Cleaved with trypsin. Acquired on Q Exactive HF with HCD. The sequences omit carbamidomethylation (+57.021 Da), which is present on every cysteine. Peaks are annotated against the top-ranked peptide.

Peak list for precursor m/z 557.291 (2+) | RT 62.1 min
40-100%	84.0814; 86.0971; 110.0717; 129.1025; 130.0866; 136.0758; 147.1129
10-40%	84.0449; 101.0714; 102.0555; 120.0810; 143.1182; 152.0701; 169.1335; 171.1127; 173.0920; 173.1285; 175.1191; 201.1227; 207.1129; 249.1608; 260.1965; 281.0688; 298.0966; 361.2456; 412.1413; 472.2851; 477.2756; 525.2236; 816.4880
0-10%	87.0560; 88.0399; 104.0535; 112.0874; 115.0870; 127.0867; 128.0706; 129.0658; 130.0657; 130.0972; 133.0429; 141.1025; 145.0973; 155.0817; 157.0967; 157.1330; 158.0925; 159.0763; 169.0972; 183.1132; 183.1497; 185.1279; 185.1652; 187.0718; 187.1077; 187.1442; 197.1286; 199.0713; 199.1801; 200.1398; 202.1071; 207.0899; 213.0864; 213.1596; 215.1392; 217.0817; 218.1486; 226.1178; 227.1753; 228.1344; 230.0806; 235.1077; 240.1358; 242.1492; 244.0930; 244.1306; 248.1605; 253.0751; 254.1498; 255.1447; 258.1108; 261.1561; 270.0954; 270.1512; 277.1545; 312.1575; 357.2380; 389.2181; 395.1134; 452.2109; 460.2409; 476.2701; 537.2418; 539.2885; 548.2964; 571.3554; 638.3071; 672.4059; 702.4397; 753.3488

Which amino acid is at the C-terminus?
Lysine (K).

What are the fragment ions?
84.0814  imm(K-NH3)
86.0971  imm(L/I)
87.0560  imm(N)
88.0399  imm(D)
110.0717  imm(H)
129.1025  y1-H2O
130.0866  y1-NH3
133.0429  a1
147.1129  y1
260.1965  y2
298.0966  b2
361.2456  y3
395.1134  b3-NH3
412.1413  b3
476.2701  y4
477.2756  y8 2+
525.2236  b4
638.3071  b5
702.4397  y6
816.4880  y7

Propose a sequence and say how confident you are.
CHNLIDTLK - 99%

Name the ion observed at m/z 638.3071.
The ion b5 accounts for m/z 638.3071: the first 5 residues (CHNLI), charge 1+.

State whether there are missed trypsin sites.
There are none.

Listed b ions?
b2, b3, b4 and b5.

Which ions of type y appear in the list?
y1, y2, y3, y4, y6, y7 and y8.